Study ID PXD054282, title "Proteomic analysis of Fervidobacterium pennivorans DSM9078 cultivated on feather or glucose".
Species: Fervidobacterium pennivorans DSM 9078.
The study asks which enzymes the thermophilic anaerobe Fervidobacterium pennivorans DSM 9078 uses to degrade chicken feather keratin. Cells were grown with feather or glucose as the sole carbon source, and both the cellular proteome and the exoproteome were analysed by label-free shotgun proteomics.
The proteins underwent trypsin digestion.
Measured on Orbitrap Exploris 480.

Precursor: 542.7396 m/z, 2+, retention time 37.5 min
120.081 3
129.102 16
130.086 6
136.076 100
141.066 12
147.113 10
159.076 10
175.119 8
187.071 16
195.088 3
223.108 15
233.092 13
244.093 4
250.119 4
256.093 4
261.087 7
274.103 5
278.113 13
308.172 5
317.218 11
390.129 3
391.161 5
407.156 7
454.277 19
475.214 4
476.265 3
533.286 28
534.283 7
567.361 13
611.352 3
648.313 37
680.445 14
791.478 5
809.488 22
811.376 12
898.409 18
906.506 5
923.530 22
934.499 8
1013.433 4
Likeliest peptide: ADSYDGGLMR
Confidence: high, 99%
Modifications: none; Elemental formula: C44H69N13O17S; Share of listed intensity explained: 49%; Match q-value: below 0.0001; Organism: Fervidobacterium pennivorans; Order not shown by the fragments: G7-M9
Identified fragments: immonium Y 136.08 | a_2 159.08 | y_1 175.12 | b_2 187.07 | b_3-H2O 256.09 | b_3 274.10 | y_4 476.27 | y_5 533.29 | y_6 648.31 | y_7 811.38 | y_8 898.41 | y_9 1013.43